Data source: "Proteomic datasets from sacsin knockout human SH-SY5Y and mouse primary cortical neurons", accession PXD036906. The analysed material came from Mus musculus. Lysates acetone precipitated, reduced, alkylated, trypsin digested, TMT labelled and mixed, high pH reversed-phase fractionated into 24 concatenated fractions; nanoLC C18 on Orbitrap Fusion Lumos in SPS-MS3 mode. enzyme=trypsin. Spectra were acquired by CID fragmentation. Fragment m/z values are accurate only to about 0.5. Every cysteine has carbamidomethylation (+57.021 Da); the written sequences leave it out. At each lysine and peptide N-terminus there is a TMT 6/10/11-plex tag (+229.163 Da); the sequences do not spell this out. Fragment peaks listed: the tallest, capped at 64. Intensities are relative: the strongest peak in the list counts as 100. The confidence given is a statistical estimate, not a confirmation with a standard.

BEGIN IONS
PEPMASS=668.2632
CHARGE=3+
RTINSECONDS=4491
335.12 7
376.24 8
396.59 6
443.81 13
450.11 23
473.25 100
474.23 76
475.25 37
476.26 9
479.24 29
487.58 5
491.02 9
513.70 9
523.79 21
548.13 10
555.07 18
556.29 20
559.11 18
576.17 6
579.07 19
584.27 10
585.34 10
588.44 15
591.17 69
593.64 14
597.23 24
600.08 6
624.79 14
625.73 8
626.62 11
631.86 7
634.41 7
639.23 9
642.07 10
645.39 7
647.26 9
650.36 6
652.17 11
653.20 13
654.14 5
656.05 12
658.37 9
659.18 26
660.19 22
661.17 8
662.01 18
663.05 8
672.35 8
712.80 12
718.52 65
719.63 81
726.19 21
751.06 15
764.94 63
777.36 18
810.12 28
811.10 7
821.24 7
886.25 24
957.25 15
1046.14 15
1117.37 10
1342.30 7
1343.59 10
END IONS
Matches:
1. DCASFFCCFEDCR, 0.99
Modified residues: only the fixed ones
Calculated mass: 2001.7681 Da
Precursor mass error: -0.1 ppm
From protein: Gamma-aminobutyric acid receptor subunit gamma-2 (Gabrg2, P22723)
Residues: 420-432
Organism: Mus musculus
Neutral mass: 2001.768 Da
Order not shown by the fragments: D1-A3, S4-F5, C12-R13
Peaks accounted for:
y2	335.12
y6^2	443.81
y3	450.11
b6^2	479.24
y7^2	523.79
a3	548.13
b7^2	559.11
b3	576.17
y4	579.07
y8^2	597.23
b8^2	639.23
b9^2	712.80
y5	726.19
b10^2	777.36
b5	810.12
b5 13C	811.10
y6	886.25
b6	957.25
y7	1046.14
b7	1117.37